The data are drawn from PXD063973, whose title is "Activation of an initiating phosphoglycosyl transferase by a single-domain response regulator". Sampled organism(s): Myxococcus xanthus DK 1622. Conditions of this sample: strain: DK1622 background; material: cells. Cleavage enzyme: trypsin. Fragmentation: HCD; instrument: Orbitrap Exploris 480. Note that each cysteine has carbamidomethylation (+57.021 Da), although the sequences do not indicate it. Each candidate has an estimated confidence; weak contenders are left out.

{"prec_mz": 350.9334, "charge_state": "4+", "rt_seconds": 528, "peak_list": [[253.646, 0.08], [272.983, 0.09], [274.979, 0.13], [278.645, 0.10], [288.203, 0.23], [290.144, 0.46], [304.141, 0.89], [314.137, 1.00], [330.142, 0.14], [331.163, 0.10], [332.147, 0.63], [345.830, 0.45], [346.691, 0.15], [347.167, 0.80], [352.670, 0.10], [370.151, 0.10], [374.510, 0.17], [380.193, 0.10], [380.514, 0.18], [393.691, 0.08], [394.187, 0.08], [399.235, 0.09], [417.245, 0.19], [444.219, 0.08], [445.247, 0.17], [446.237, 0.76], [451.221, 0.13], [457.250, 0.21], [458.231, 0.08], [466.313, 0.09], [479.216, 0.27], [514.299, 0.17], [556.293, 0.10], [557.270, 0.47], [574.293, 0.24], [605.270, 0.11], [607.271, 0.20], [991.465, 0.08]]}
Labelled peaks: 288.203 y2 | 417.245 y3 | 514.299 y4 | 393.691 b7^2 | 444.219 b8^2 | 557.270 b10^2 | 399.235 y3-H2O
ID: KRDEAGETPELR (confidence 90%)
Chemical formula: C57H97N19O22; Calculated monoisotopic mass: 1399.7056 Da; Backbone bonds with an ion: 4 of 11; Observed mass: 1399.704 Da